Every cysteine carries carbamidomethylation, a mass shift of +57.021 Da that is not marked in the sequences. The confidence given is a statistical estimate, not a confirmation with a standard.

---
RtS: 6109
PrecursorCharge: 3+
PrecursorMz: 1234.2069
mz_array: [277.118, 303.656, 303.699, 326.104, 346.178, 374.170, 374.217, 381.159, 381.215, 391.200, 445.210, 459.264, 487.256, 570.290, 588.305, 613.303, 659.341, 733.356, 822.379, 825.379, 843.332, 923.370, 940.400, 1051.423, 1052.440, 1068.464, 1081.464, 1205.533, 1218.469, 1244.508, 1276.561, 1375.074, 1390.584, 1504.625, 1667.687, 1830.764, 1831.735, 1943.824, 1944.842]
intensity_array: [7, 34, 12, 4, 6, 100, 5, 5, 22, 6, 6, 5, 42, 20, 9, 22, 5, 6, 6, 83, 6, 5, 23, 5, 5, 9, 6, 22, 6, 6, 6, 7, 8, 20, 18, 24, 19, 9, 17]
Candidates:
  AMPFELTYADDNNQFLYYNNAHQDPDTMYAK (good, 90%)
Molecular formula: C165H230N40O54S2 | Precursor mass error: +1.8 ppm | Bonds covered: 12 of 30 | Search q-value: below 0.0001 | Protein's organism: Streptococcus mutans | Measured neutral mass: 3699.599 Da | Residues whose order the peaks leave open: A1-F15, P25-D26, T27-M28, Y29-K31
Interpreted peaks:
mz,ion
381.215,y3
613.303,y5
825.379,y7
940.400,y8
1068.464,y9
1205.533,y10
1276.561,y11
1390.584,y12
1504.625,y13
1667.687,y14
1830.764,y15
1943.824,y16
923.370,y8-NH3
1051.423,y9-NH3
277.118,int(FE)
374.170,int(PFE)
487.256,int(PFEL)
1944.842,y16 isotope

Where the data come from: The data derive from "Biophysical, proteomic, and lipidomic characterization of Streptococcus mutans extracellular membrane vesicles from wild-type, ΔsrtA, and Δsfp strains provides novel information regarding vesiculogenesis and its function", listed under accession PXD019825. Sample origin: Streptococcus mutans serotype C. Sample details: material: cytoplasmic membrane; medium: Terleckyj defined medium; genotype: wild type. Digestion protease: trypsin. Measurements were performed with Q Exactive HF as the instrument.